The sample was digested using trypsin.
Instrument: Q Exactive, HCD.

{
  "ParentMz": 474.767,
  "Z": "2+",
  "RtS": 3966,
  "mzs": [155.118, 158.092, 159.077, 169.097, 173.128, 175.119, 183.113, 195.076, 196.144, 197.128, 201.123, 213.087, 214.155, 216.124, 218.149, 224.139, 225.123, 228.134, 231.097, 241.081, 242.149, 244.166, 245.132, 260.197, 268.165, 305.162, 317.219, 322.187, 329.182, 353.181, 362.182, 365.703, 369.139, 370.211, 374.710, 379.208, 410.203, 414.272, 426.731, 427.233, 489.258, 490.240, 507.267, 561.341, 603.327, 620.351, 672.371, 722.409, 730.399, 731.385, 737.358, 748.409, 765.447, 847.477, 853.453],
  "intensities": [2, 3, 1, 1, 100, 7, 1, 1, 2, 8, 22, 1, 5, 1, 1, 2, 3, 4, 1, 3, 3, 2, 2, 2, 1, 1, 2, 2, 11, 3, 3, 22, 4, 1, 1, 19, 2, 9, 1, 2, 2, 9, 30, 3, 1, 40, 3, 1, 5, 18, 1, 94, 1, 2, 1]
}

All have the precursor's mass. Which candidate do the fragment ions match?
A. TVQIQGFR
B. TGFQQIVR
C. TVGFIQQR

TVQIQGFR, labeled A.

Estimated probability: 0.99
Explained peaks: 158.092 [y(1)-17], 173.128 [a(2)], 175.119 [y(1)], 183.113 [b(2)-18], 201.123 [b(2)], 214.155 [QI-28 internal], 228.134 [VQ internal], 242.149 [QI internal], 305.162 [y(2)-17], 322.187 [y(2)], 329.182 [b(3)], 362.182 [y(3)-17], 370.211 [QIQ internal], 374.710 [y(6)^2+], 379.208 [y(3)], 427.233 [QIQG internal], 489.258 [y(4)-18], 490.240 [y(4)-17], 507.267 [y(4)], 603.327 [y(5)-17], 620.351 [y(5)], 731.385 [y(6)-17], 748.409 [y(6)], 847.477 [y(7)]